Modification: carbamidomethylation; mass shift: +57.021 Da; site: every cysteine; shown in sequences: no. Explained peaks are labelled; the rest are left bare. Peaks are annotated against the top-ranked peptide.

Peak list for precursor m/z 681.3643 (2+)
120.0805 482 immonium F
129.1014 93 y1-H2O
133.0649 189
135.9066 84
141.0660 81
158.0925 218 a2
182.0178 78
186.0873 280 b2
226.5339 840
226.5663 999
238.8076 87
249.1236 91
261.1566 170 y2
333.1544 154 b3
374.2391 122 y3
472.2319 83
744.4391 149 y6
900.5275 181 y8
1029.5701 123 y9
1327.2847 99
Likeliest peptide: NAFEGVLAWLNK
How sure: 99%
Theoretical neutral mass: 1360.7139 Da | Precursor mass error: +0.1 ppm | Bonds covered: 6 of 11

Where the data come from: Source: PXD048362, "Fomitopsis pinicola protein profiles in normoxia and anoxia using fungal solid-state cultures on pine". Taxonomy: Fomitopsis pinicola. Digestion protease: trypsin. The mass spectrometer was Orbitrap Exploris 480.